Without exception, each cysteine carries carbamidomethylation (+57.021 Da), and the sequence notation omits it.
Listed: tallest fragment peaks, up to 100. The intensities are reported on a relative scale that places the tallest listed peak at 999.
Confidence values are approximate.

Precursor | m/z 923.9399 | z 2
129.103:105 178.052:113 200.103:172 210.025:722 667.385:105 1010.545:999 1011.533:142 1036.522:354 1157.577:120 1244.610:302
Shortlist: {"AQSSNDSFPTAMHIAAAK": "weak"}
Neutral mass: 1845.865 Da
Interpreted peaks: 129.103 (y1-H2O), 200.103 (b2), 1010.545 (y10)

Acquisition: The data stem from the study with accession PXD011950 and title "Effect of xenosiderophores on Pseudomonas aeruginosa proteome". This one is from Pseudomonas aeruginosa PAO1. Conditions of this sample: strain: PAO1; material: cell lysate; medium: iron-starvation medium. Digest: trypsin. Mass spectrometer: Q Exactive.